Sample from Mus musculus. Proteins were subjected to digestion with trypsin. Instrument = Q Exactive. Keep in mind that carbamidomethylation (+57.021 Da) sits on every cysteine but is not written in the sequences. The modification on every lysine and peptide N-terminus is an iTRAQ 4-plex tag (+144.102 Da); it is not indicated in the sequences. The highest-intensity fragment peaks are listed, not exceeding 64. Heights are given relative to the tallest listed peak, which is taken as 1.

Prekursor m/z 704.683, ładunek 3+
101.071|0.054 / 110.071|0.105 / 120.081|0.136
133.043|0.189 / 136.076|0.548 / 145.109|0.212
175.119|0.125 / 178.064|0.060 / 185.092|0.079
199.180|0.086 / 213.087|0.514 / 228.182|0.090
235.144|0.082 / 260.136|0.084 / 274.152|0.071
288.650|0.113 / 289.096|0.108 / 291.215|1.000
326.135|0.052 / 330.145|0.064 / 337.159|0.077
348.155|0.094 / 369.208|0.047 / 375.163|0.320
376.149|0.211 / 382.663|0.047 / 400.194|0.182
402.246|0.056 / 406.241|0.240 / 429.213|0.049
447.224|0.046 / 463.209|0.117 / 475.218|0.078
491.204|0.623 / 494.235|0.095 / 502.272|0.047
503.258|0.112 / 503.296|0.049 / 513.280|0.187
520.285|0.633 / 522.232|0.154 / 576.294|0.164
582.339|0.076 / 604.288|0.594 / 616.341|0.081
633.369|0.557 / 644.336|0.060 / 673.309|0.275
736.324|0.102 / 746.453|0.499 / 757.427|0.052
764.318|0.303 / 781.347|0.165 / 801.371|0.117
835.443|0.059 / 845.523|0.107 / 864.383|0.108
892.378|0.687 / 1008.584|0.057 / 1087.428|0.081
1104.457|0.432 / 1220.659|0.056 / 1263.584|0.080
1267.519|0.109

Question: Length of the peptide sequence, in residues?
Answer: 15 residues long.

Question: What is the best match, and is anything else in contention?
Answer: EGCICQPDYVLLNDK
Probability: 99%

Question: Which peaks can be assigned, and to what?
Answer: 101.07: Q immonium, 133.04: C(cam) immonium, 136.08: Y immonium, 145.11: whole tag, 185.09: PD-CO internal, 213.09: PD internal, 274.15: b1, 289.10: CQ internal, 291.22: y1, 376.15: PDY internal, 406.24: y2, 463.21: a3, 475.22: PDYV internal, 491.20: b3, 502.27: y3-H2O, 503.26: y3-NH3, 520.29: y3, 576.29: a4, 604.29: b4, 616.34: y4-NH3, 633.37: y4, 736.32: a5, 746.45: y5, 764.32: b5, 845.52: y6, 864.38: a6, 892.38: b6, 1008.58: y7, 1087.43: b8-NH3, 1104.46: b8, 1220.66: y9, 1267.52: b9